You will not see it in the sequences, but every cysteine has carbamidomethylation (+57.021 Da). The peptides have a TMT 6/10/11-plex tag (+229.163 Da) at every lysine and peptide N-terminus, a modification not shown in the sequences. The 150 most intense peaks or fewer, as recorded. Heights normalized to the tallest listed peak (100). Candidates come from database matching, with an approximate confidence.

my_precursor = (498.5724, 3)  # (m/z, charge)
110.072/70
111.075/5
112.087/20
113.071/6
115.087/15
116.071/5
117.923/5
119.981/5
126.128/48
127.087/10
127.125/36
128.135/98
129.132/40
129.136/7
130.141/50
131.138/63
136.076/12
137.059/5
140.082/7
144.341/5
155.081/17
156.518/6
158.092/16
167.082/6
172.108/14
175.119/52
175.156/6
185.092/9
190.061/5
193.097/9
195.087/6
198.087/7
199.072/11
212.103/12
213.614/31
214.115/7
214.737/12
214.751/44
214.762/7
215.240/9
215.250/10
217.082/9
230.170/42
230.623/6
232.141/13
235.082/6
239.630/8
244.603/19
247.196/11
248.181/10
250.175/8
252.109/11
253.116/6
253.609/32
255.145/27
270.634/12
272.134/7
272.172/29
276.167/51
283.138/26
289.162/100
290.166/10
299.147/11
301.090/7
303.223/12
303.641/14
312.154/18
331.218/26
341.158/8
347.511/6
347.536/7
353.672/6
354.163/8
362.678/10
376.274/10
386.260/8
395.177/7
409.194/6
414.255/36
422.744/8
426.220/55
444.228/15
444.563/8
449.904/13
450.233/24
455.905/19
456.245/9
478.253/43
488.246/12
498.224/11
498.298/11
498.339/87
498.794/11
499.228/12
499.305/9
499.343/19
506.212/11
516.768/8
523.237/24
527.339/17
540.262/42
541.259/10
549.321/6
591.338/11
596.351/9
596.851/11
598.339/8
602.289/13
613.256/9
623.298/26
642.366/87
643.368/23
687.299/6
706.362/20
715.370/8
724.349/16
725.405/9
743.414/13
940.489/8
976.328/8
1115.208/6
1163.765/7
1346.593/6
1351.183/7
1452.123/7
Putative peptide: TM(ox)LDTM(ox)NHGGR (prob. 99%)
Modifications: oxidation on M2 and oxidation on M6 | Mass error: -0.8 ppm | Bond coverage: 10 of 10 | Precursor neutral mass: 1492.695 Da
Fragment annotation: 289.16 -> y3, 128.14 -> reporter ion, 642.37 -> b4-64, 110.07 -> Imm-H, 131.14 -> reporter ion, 426.22 -> y4, 175.12 -> y1, 130.14 -> reporter ion, 126.13 -> reporter ion, 478.25 -> b2, 230.17 -> cleaved tag, 540.26 -> y5, 129.13 -> reporter ion, 414.26 -> b2-64, 127.13 -> reporter ion, 213.61 -> y4^2+, 331.22 -> b1, 623.30 -> y6-64, 523.24 -> y5-17, 643.37 -> b4-64 iso1, 706.36 -> b4, 112.09 -> Imm-R-17, 527.34 -> b3-64, 724.35 -> y7-64, 158.09 -> y1-17, 232.14 -> y2, 743.41 -> b5-64, 303.22 -> a1, 270.63 -> y5^2+, 252.11 -> internal-HGG, 591.34 -> b3, 290.17 -> y3 iso1, 272.13 -> y3-17, 214.12 -> y4^2+ iso1, 129.14 -> reporter ion, 409.19 -> y4-17, 687.30 -> y6, 111.08 -> Imm-H iso1

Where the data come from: The proteins had been digested by trypsin.